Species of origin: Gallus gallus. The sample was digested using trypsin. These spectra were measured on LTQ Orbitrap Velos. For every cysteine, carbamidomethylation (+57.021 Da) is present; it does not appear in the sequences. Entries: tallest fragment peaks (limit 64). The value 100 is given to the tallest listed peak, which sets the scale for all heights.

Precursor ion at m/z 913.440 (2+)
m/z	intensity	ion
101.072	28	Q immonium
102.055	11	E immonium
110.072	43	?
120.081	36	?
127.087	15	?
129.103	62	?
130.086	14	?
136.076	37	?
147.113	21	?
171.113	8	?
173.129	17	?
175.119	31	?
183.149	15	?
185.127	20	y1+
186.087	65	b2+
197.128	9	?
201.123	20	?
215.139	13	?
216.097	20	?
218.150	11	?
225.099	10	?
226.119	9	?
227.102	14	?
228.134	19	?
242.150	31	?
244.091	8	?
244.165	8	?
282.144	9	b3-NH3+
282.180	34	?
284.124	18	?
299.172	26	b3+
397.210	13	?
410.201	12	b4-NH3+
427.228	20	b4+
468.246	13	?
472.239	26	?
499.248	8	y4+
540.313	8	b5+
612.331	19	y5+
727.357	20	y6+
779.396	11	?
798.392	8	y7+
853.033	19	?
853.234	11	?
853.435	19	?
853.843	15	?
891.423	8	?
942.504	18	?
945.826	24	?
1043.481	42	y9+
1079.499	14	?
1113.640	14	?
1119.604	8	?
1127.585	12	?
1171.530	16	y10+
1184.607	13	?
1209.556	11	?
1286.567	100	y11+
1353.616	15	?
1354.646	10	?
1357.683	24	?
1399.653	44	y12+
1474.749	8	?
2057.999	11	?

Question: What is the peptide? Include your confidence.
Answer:
1. ANLQIDQMNADLNAER[Label:13C(6)15N(4)] | firm